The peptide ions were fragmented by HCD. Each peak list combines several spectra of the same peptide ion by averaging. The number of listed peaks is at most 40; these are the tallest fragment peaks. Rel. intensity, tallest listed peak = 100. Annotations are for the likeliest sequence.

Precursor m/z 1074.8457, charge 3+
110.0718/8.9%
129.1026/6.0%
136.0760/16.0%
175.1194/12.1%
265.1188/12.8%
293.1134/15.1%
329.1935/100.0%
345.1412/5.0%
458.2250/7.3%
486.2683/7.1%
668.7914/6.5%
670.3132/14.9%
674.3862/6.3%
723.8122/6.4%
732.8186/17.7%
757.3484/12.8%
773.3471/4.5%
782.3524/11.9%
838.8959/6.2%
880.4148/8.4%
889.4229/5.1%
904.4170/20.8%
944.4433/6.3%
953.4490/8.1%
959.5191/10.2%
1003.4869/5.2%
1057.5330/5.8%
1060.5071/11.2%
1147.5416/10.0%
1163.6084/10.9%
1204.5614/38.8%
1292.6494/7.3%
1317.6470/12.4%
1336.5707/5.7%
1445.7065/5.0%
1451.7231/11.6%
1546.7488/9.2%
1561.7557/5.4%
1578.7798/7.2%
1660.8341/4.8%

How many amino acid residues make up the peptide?
Peptide length = 28 residues.

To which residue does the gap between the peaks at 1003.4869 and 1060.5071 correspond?
The spacing comes out at 57.0202. That corresponds to glycine (G), residue mass 57.0215.

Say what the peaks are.
y3 329.1935
y12 1204.5614
y8 904.4170
b11++ 732.8186
imm(Y) 136.0760
b2 293.1134
y6 670.3132
y7 757.3484
a2 265.1188
y13 1317.6470
y1 175.1194
b12++ 782.3524
y10 1060.5071
y11 1147.5416
y15 1546.7488
imm(H) 110.0718
b14-H2O++ 880.4148
b15++ 953.4490
b10++ 668.7914
b11-H2O++ 723.8122
b15-H2O++ 944.4433
b13++ 838.8959
b10 1336.5707
y9 1003.4869
b14++ 889.4229
y14 1445.7065
b12-H2O++ 773.3471

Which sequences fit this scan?
1) EYYEKDEELHQVLTQIGSGVFSPEDPGR [99%]